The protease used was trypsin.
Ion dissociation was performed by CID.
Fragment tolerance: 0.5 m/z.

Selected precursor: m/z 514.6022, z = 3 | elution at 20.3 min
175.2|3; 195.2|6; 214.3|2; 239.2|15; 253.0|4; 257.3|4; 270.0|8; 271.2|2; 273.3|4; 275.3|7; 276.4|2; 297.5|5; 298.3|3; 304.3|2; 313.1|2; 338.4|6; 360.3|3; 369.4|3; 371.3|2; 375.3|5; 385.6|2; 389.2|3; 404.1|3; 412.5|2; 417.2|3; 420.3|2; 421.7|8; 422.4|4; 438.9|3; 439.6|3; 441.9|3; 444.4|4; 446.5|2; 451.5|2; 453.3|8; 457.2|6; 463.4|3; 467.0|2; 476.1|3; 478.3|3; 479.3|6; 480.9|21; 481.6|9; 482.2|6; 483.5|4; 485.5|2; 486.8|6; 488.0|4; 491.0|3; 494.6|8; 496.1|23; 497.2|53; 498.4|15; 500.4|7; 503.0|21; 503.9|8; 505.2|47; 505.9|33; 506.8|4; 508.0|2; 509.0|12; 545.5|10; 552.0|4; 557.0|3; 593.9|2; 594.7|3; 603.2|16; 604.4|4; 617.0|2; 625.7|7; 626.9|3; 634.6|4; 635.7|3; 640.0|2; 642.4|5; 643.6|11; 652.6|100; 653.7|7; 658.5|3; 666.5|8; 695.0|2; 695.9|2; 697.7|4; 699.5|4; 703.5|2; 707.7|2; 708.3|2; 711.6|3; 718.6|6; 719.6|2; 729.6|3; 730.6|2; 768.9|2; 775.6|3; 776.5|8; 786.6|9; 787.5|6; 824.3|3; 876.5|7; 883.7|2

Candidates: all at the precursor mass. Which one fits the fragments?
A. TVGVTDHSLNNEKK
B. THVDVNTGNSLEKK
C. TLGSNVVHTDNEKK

Option B. The number of matched b and y ions is 6 for A, 20 for B and 5 for C.

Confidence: high, 99%
Labelled peaks: b2 = 239.2, y2 = 275.3, b4 = 453.3, y9++ = 496.1, precursor-H2O+++ = 509.0, y10++ = 545.5, y11++ = 603.2, y12-H2O++ = 643.6, y12++ = 652.6, b6 = 666.5, y6 = 718.6, y6 isotope = 719.6